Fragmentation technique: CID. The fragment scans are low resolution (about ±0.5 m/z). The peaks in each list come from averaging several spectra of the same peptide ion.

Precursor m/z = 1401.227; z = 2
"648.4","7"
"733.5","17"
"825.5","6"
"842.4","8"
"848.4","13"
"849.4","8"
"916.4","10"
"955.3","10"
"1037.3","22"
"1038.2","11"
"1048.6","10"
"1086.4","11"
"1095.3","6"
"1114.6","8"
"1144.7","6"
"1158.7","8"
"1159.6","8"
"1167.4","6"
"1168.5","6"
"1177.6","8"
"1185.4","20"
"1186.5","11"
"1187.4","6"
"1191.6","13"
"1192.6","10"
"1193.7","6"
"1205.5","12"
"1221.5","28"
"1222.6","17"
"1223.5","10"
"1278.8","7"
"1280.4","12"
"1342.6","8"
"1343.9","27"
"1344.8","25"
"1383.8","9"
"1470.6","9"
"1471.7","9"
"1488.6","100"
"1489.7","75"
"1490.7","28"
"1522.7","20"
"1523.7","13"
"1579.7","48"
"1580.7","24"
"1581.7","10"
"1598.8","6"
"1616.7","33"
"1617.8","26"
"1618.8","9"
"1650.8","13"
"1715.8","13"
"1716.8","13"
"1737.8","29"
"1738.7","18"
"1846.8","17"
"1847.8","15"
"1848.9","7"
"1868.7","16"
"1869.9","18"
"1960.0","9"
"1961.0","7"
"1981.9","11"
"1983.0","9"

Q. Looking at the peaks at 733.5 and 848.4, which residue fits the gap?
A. The gap comes to 114.9. The residue that fits is aspartate (D), residue mass 115.0.

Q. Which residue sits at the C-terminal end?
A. Lysine, written K.

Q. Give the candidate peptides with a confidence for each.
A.
* DIQEGADILMVKPGLPYLDMVQEVK	confident, 98%

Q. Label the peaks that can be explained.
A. 733.5: y6, 842.4: b8, 848.4: y7, 849.4: y7+i, 955.3: b9, 1037.3: y18²⁺, 1086.4: b10, 1158.7: y21²⁺, 1167.4: b11-H2O, 1168.5: b11-NH3, 1185.4: b11, 1186.5: b11+i, 1221.5: y10, 1222.6: y10+i, 1343.9: y24²⁺, 1470.6: y13-H2O, 1471.7: y13-H2O+i, 1488.6: y13, 1489.7: y13+i, 1598.8: y14-H2O, 1616.7: y14, 1617.8: y14+i, 1715.8: y15, 1716.8: y15+i, 1846.8: y16, 1847.8: y16+i, 1960.0: y17, 1961.0: y17+i

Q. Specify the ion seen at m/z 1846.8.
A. The identity of the m/z 1846.8 peak is y16: the last 16 residues (MVKPGLPYLDMVQEVK), charge 1+.

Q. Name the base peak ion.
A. m/z 1488.6 is y13: the last 13 residues (PGLPYLDMVQEVK), charge 1+.

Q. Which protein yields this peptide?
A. Delta-aminolevulinic acid dehydratase (Alad, P06214), residues 241 to 265.

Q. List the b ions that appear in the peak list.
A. b8, b9, b10 and b11.